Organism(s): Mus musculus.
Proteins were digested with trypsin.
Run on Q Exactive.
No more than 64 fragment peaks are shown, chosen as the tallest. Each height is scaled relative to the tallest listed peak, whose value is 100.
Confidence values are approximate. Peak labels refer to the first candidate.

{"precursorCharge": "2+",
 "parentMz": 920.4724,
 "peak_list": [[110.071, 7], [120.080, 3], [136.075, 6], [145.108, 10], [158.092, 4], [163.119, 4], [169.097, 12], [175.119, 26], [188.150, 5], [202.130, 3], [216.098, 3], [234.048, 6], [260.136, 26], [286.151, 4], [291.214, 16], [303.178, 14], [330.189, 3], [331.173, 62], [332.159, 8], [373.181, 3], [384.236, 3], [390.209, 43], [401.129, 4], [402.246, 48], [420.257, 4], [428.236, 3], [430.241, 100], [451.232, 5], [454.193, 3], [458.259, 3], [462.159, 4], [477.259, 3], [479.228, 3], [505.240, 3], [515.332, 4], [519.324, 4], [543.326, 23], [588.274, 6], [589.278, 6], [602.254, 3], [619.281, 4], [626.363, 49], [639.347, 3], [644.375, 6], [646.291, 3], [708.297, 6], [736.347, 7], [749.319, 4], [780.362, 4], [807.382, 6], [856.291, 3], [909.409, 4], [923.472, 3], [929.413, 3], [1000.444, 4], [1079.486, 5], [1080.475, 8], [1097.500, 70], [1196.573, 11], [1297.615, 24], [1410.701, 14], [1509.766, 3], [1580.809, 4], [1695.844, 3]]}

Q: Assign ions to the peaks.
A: 120.08 -> imm F; 136.08 -> imm Y; 145.11 -> whole tag; 158.09 -> y1-NH3; 169.10 -> internal-PA; 175.12 -> y1; 216.10 -> internal-SQ; 260.14 -> b1; 286.15 -> y2-NH3; 303.18 -> y2; 331.17 -> b2; 332.16 -> internal-PAY; 373.18 -> y3-NH3; 390.21 -> y3; 402.25 -> a3; 430.24 -> b3; 479.23 -> internal-PAYF; 505.24 -> y4; 515.33 -> a4; 543.33 -> b4; 602.25 -> y5-NH3; 619.28 -> y5; 626.36 -> b5-H2O; 644.38 -> b5; 708.30 -> internal-PAYFND; 749.32 -> y6-NH3; 929.41 -> y7; 1000.44 -> y8; 1079.49 -> y9-H2O; 1080.48 -> y9-NH3; 1097.50 -> y9; 1196.57 -> y10; 1297.62 -> y11; 1410.70 -> y12; 1509.77 -> y13; 1580.81 -> y14

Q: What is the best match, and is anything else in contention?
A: [iTRAQ4plex]-N[Deamidated]AVITVPAYFNDSQR
Posterior probability: 0.99
Close rivals: none found

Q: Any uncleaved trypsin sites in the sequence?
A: It has none.